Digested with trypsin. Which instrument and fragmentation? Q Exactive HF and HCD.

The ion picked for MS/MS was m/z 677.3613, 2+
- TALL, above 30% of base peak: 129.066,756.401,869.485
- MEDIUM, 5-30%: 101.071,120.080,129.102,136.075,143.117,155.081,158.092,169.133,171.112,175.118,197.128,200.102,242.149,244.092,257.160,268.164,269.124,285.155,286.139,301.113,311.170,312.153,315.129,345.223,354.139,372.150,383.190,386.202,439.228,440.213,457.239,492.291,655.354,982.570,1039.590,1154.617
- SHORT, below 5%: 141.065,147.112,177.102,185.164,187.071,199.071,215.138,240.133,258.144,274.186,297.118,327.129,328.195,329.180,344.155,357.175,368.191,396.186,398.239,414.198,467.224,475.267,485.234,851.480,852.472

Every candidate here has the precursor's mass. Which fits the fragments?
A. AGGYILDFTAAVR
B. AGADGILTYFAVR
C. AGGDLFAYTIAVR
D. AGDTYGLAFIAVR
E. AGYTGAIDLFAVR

B, sequence AGADGILTYFAVR. For the b and y ions, the match counts are 4 for A, 15 for B, 6 for C, 5 for D and 5 for E.

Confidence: 0.99
What each peak is: a(2) at 101.071; imm. F at 120.080; b(2) at 129.066; imm. Y at 136.075; internal GI-CO at 143.117; y(1)-NH3 at 158.092; internal GI at 171.112; y(1) at 175.118; internal AD at 187.071; internal LT-H2O at 197.128; b(3) at 200.102; internal LT at 215.138; internal GAD at 244.092; y(2)-NH3 at 257.160; y(2) at 274.186; internal DGI at 286.139; b(4)-H2O at 297.118; internal GADG at 301.113; b(4) at 315.129; y(3)-NH3 at 328.195; a(5) at 344.155; y(3) at 345.223; b(5)-H2O at 354.139; internal ADGI at 357.175; b(5) at 372.150; a(6) at 457.239; b(6)-H2O at 467.224; y(4)-NH3 at 475.267; b(6) at 485.234; y(4) at 492.291; y(5) at 655.354; y(6) at 756.401; y(7)-H2O at 851.480; y(7) at 869.485; y(8) at 982.570; y(9) at 1039.590; y(10) at 1154.617